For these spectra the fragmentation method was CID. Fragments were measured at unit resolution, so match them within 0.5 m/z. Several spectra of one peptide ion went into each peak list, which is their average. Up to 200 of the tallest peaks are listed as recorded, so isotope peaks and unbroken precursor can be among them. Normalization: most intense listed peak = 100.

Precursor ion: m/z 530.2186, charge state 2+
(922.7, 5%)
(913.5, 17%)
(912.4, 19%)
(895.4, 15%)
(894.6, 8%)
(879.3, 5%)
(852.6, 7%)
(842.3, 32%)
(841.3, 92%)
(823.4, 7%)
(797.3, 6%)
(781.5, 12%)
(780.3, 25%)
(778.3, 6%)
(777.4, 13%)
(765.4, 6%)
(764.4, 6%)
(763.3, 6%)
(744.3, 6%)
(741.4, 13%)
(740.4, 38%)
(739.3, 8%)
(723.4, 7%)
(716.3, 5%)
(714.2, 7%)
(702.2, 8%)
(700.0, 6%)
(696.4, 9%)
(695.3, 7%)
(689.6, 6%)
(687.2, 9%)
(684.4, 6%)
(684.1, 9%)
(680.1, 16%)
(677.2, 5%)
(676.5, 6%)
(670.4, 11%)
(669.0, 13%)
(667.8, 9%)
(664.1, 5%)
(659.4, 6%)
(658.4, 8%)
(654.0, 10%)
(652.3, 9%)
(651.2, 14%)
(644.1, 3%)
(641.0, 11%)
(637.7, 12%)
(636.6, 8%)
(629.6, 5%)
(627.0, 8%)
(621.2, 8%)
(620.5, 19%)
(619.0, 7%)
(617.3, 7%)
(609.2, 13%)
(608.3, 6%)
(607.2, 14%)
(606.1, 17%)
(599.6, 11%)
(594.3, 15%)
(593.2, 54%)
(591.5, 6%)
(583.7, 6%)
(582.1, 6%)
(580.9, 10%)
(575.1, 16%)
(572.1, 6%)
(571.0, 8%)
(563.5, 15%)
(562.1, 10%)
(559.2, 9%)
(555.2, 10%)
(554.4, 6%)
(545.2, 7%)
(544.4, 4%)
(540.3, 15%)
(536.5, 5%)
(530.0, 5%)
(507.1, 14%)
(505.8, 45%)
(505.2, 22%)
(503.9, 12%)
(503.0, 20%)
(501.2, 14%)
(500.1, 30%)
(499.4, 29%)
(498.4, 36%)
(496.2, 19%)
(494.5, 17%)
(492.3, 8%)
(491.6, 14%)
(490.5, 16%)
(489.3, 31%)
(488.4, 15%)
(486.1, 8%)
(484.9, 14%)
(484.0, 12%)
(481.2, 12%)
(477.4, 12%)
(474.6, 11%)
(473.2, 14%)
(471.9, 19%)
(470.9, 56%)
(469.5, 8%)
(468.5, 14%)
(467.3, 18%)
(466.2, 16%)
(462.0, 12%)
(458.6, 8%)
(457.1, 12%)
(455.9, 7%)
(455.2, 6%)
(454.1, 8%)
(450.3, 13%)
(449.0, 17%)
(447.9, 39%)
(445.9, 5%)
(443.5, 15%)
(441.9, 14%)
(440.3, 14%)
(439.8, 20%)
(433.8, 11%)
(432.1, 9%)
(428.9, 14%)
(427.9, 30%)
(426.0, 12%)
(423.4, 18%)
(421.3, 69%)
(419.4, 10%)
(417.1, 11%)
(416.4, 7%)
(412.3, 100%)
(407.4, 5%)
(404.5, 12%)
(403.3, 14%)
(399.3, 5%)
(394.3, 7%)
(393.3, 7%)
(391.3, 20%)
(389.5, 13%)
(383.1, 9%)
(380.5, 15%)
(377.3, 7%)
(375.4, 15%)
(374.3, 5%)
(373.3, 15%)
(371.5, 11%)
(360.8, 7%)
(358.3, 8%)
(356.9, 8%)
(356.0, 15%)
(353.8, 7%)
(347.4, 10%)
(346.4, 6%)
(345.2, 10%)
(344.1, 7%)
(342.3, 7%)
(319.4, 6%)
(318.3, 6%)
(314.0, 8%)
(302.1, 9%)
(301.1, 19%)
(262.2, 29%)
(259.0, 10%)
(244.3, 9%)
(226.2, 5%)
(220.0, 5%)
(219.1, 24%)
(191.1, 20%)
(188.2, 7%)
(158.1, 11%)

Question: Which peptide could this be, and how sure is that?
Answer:
1. FATM(ox)SDEDK	99%

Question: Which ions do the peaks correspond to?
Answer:
- 262.2: y2
- 391.3: y3
- 593.2: y5
- 740.4: y6
- 841.3: y7
- 421.3: y7^2
- 912.4: y8
- 219.1: b2
- 467.3: b4
- 823.4: y7-H2O
- 780.3: b7-H2O
- 191.1: a2
- 594.3: y5+i
- 741.4: y6+i
- 842.3: y7+i